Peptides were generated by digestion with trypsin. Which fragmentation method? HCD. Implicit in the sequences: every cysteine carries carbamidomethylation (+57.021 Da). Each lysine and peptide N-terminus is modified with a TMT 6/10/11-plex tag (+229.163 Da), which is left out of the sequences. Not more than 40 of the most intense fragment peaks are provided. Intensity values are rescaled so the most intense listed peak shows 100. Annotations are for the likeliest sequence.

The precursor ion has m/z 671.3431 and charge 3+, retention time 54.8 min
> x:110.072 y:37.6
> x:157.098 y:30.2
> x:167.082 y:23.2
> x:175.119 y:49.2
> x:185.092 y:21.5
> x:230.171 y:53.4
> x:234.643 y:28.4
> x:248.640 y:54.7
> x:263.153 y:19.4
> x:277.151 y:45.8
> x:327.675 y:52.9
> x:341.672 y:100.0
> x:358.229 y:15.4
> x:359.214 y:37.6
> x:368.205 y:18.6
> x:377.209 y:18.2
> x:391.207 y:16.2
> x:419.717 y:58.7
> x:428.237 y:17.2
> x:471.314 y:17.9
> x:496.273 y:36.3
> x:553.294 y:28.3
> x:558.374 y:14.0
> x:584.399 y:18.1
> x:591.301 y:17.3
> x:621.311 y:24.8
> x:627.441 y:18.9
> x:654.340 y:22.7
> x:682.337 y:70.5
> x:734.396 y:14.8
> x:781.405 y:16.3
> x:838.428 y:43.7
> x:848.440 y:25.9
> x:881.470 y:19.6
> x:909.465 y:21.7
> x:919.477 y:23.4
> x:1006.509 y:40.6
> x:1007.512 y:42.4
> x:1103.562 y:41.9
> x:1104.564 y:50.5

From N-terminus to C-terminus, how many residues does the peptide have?
A total of 17 residues.

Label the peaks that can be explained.
y1 +R 175.119, y5 621.311, y6 +L 734.396, y7 +N 848.440, y8 +A 919.477, y10 +PS 1103.562, b1 +E 359.214, b2 +H 496.273, b2²⁺ 248.640, b3 +G 553.294, b3²⁺ 277.151, b4 +E 682.337, b4²⁺ 341.672, b5 +V 781.405, b5²⁺ 391.207, b6 +G 838.428, b6²⁺ 419.717, b7 +A 909.465, b8 +P 1006.509, a4 654.340, a7 881.470, int(VG) 157.098, int(PS-H2O) 167.082, int(PS) 185.092, imm. H 110.072, whole tag 230.171, b8 iso1 1007.512, y10 iso1 1104.564

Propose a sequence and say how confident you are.
EHGEVGAPSANLNNAFR
Confidence: 0.99

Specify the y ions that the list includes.
y1, y5, y6, y7, y8 and y10.

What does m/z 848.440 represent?
m/z 848.440 corresponds to y7, i.e. the last 7 residues (NLNNAFR), charge 1+.